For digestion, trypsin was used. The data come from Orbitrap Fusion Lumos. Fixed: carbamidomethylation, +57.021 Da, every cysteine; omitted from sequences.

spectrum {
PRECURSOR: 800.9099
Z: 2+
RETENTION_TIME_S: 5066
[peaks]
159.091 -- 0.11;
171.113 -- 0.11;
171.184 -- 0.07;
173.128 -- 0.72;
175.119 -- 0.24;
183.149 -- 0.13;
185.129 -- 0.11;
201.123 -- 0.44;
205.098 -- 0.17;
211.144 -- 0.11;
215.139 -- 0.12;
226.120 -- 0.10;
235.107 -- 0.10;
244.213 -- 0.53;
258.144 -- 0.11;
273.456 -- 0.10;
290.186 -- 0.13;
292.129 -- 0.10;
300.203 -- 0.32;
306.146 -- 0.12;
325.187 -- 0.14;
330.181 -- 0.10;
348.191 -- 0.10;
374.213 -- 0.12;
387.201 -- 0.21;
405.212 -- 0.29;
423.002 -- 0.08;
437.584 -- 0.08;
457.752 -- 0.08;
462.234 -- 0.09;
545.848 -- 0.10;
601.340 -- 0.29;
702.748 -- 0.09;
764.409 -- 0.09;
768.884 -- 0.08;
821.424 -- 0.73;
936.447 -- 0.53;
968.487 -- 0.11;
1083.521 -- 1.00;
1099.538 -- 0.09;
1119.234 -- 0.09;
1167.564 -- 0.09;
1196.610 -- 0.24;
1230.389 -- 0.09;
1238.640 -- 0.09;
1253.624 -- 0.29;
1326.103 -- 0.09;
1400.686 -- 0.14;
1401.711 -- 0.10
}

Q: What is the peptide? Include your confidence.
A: SIFGIFDGYGGIGAAR, 0.99

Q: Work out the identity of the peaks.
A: 171.113 [int. GI]; 173.128 [a2]; 175.119 [y1]; 201.123 [b2]; 205.098 [int. FG]; 330.181 [b3-H2O]; 348.191 [b3]; 374.213 [y4]; 387.201 [b4-H2O]; 405.212 [b4]; 601.340 [y7]; 764.409 [y8]; 821.424 [y9]; 936.447 [y10]; 1083.521 [y11]; 1196.610 [y12]; 1253.624 [y13]; 1400.686 [y14]

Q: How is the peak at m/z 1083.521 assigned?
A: Identity of m/z 1083.521: y11 - the last 11 residues (FDGYGGIGAAR), charge 1+.

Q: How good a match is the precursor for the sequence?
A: Theoretical m/z = 800.9095, thus error = +0.4 ppm.

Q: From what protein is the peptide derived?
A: Protein phosphatase, putative (EHI_197120, C4LVC9), residues 394 to 409.

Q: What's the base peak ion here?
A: m/z 1083.521 is identified as y11, representing the last 11 residues (FDGYGGIGAAR), charge 1+.